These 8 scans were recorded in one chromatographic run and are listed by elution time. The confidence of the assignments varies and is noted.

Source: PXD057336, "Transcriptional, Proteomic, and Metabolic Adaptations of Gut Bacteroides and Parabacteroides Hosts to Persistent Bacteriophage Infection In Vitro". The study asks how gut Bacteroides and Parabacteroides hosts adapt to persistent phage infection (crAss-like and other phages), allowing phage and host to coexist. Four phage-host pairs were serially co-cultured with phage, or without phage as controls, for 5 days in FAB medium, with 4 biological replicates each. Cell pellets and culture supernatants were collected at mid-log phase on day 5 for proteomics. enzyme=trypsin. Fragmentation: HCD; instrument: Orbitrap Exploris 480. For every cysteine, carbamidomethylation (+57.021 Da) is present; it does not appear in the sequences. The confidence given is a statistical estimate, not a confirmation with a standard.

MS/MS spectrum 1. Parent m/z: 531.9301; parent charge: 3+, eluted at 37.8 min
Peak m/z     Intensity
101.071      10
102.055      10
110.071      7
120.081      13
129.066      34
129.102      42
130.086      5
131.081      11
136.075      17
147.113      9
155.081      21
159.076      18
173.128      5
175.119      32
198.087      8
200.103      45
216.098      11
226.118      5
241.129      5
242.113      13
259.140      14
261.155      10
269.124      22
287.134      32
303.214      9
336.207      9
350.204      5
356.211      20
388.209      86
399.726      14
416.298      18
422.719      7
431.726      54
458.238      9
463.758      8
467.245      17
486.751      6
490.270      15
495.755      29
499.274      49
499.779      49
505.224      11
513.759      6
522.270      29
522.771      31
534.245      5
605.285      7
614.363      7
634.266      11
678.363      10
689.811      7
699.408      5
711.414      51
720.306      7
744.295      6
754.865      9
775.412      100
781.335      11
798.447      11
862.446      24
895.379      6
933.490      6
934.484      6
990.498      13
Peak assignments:
147.113 → y1 +K
131.081 → y2 2+ +N
933.490 → y7
467.245 → y7 2+
990.498 → y8 +G
495.755 → y8 2+
261.155 → b2 +IF
129.102 → y1-H2O
130.086 → y1-NH3
458.238 → y7-H2O 2+
486.751 → y8-H2O 2+
102.055 → immonium E
120.081 → immonium F
Top hit: IFNNDGELIWMNK
Confidence in the match: 90%
PTMs: none
Protein: Phospholipase D family protein (K8V07_17480, A0A921LK63)
Species: Bacteroides xylanisolvens
Stretches of unproven order: I1-F2, N3-D5, E7-M11

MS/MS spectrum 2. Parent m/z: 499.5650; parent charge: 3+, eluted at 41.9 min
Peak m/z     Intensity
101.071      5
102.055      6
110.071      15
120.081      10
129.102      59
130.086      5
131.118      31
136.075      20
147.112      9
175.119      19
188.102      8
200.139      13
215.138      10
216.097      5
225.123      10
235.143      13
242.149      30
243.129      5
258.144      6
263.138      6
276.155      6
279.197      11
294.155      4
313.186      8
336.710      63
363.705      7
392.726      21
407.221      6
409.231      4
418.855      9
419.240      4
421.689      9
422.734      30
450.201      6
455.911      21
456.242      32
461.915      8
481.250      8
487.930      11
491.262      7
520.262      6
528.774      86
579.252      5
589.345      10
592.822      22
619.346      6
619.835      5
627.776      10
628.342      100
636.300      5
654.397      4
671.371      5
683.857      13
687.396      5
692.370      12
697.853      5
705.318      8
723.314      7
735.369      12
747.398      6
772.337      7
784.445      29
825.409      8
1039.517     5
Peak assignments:
175.119 → y1 +R
772.337 → y6
579.252 → y10 2+
627.776 → y11 2+ +P
418.855 → y11 3+
225.123 → b2-H2O
215.138 → a2
102.055 → immonium E
110.071 → immonium H
Top hit: IEPGNDVEEAHMR
Confidence in the match: 90%
PTMs: none
Protein: Dihydrofolate reductase (EAJ06_07885, A0A4V1YVN0)
Species: Bacteroides intestinalis
Stretches of unproven order: I1-E2, G4-V7, E8-M12

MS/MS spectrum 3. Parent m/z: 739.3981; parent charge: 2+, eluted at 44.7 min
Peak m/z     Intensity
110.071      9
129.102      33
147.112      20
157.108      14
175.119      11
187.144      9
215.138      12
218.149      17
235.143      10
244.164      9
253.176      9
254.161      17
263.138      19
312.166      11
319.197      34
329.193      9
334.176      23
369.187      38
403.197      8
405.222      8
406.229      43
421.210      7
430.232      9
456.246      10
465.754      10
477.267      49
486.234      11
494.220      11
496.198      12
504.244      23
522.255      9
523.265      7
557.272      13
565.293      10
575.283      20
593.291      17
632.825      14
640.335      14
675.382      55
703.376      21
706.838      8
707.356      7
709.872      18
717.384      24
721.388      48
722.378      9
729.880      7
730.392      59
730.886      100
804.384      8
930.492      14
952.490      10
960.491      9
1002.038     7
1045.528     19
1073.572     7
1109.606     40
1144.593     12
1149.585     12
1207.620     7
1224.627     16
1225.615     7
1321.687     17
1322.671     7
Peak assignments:
175.119 → y1 +R
329.193 → y3 +PG
1109.606 → y11
1224.627 → y12 +D
1321.687 → y13 +P
254.161 → b2 +RP
369.187 → b3 +D
157.108 → y1-H2O
312.166 → y3-NH3
730.392 → precursor-H2O 2+
730.886 → precursor-NH3 2+
110.071 → immonium H
Top hit: RPDASHLASLTPGR
Confidence in the match: 90%
PTMs: none
Stretches of unproven order: A4-T11, P12-G13

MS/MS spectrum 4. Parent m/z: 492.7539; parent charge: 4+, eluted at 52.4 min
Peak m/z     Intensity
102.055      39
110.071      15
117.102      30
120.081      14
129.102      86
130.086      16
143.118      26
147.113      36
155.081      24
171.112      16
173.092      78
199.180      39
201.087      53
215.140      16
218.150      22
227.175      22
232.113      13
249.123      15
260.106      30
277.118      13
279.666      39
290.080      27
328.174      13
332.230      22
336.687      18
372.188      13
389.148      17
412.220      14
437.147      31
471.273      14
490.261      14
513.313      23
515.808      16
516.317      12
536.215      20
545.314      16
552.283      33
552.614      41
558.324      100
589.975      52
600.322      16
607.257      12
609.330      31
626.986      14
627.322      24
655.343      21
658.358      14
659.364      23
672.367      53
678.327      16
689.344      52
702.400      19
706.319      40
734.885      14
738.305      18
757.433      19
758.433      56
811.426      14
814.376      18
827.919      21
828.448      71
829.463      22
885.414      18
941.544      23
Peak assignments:
147.113 → y1 +K
218.150 → y2 +A
702.400 → y6
515.808 → y9 2+ +ISK
734.885 → y13 2+
490.261 → y13 3+
827.919 → y15 2+ +GE
552.283 → y15 3+
589.975 → y16 3+ +I
201.087 → b2 +AE
129.102 → y1-H2O
130.086 → y1-NH3
173.092 → a2
102.055 → immonium E
110.071 → immonium H
552.614 → y15 3+ iso1
Top hit: AEIGEHDADISKEEILAK
Confidence in the match: 90%
PTMs: none
Protein: Phosphoribosylaminoimidazole-succinocarboxamide synthase (purC, A0A139LFQ4)
Species: Bacteroides intestinalis
Stretches of unproven order: A1-E2, G4-E5, H6-D9, I10-K12, E13-L16
Likely co-fragmented peptide: VCEFLGVNPEGKK, charge 3, m/z 492.92; its peaks: b2 260.106, y3 332.230, b3 389.148, b4 536.215, y5 558.324, y6 672.367, b6 706.319, y9 941.544

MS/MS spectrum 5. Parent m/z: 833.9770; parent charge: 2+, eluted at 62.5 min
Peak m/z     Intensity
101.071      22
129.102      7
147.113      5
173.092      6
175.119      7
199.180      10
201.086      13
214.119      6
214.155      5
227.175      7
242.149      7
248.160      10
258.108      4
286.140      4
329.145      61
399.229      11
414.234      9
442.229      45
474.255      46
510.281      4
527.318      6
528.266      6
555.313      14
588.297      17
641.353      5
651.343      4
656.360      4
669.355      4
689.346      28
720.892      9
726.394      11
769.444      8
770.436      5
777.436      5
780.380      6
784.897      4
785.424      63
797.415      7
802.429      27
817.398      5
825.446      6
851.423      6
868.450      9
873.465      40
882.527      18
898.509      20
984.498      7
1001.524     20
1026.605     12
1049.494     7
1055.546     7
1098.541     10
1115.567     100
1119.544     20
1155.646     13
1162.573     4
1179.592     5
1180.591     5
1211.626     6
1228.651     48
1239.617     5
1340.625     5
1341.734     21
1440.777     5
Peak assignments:
175.119 → y1 +R
785.424 → y7
898.509 → y8 +L
1026.605 → y9 +K
1155.646 → y10 +E
1440.777 → y13 +GDI
720.892 → y13 2+
777.436 → y14 2+ +I
227.175 → b2 +II
641.353 → b6
769.444 → b7 +K
882.527 → b8 +L
199.180 → a2
286.140 → internal IGD
101.071 → immonium Q
Top hit: IIGDIEKLPANVQTR
Confidence in the match: 99%
PTMs: none
Stretches of unproven order: G3-I5, P9-T14

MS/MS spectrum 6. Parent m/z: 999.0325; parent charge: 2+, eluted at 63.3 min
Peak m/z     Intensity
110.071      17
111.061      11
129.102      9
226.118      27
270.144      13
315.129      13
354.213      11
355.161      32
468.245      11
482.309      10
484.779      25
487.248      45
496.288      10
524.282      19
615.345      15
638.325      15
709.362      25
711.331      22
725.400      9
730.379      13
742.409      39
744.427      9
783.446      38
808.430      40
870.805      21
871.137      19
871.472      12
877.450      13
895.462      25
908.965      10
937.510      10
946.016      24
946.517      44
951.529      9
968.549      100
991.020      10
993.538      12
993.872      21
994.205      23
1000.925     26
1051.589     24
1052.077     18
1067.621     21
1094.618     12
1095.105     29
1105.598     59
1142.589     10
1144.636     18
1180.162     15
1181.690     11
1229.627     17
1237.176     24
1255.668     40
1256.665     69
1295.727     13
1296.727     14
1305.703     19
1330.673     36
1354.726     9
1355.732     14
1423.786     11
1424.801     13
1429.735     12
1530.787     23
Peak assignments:
1255.668 → y12
1354.726 → y13 +V
315.129 → b3 +ADQ
742.409 → b7
129.102 → y1-H2O
1355.732 → y13 iso1
Top hit: ADQLSKVPVNSVDQALQGK
Confidence in the match: 60%
Likely co-fragmented peptide: VSTVHNAVSPLPQEIQDIVPQKKPNEK, charge 3, m/z 999.21; its peaks: y4 487.248, b5 524.282, y5 615.345, b6 638.325, b7 709.362, b8 808.430, b9 895.462, y8 968.549, y9 1067.621, b11 1105.598, y11 1295.727, y12 1423.786

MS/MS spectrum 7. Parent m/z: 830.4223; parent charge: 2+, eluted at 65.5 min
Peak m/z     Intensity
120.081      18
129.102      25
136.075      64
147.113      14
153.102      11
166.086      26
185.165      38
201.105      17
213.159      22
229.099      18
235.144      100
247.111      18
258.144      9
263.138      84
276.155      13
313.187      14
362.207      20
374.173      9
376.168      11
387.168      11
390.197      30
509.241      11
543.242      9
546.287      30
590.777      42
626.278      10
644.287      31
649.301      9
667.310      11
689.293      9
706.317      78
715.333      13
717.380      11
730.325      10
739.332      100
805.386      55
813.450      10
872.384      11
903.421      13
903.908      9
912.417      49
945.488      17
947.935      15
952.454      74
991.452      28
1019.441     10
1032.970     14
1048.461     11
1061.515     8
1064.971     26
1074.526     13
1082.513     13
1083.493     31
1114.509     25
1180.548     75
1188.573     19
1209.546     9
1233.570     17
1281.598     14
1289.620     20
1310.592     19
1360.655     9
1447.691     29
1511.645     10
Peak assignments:
147.113 → y1 +K
276.155 → y2 +E
717.380 → y6
945.488 → y8 +DL
1074.526 → y9 +E
1188.573 → y10 +N
1289.620 → y11 +T
1360.655 → y12 +A
1447.691 → y13 +S
213.159 → b2 +LV
129.102 → y1-H2O
258.144 → y2-H2O
185.165 → a2
Top hit: LVSATNEDLEQAIEK
Confidence in the match: 90%
PTMs: none
Stretches of unproven order: L1-V2, D8-L9, E10-I13
Likely co-fragmented peptide: YVVM[+15.9949]SAPSKDDTPMFVCGVNEK, charge 3, m/z 830.71; its peaks: b2 263.138, b3 362.207, y3 390.197, b4 509.241, y5 546.287, b6 667.310, y6 706.317, y7 805.386, y8 952.454, y9 1083.493, y10 1180.548, b11 1209.546, y11 1281.598, b12 1310.592, y13 1511.645

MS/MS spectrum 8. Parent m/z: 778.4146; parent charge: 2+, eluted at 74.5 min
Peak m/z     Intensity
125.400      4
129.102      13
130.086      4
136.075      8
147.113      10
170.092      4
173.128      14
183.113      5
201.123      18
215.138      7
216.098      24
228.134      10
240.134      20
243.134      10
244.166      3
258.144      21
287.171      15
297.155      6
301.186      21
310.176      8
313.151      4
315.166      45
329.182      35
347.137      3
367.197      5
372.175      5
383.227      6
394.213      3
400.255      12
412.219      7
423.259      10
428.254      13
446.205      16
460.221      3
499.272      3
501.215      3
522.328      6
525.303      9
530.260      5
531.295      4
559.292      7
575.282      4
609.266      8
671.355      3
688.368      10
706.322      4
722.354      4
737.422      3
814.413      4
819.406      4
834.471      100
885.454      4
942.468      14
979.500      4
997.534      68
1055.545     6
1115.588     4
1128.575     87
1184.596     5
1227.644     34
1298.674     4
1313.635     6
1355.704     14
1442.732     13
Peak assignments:
147.113 → y1 +K
310.176 → y2 +Y
423.259 → y3 +L
522.328 → y4 +V
737.422 → y6 +NT
834.471 → y7 +P
997.534 → y8 +Y
499.272 → y8 2+
1128.575 → y9 +M
1227.644 → y10 +V
1298.674 → y11 +A
1355.704 → y12 +G
1442.732 → y13 +S
201.123 → b2 +IS
258.144 → b3 +G
329.182 → b4 +A
428.254 → b5 +V
559.292 → b6 +M
722.354 → b7 +Y
819.406 → b8 +P
129.102 → y1-H2O
130.086 → y1-NH3
183.113 → b2-H2O
240.134 → b3-H2O
173.128 → a2
301.186 → a4
400.255 → a5
531.295 → a6
216.098 → internal NT
228.134 → internal GAV
297.155 → internal NTV-H2O
313.151 → internal PNT
315.166 → internal NTV
412.219 → internal PNTV
525.303 → internal PNTVL
688.368 → internal PNTVLY
136.075 → immonium Y
Top hit: ISGAVMYPNTVLYK
Confidence in the match: 99%
PTMs: none
Stretches of unproven order: N9-T10
Likely co-fragmented peptide: IEEELGANAVYGYK, charge 2, m/z 778.38; its peaks: b2 243.134, y3 367.197, b3 372.175, b4 501.215, y4 530.260, y7 814.413, y9 942.468, y10 1055.545, y11 1184.596, y12 1313.635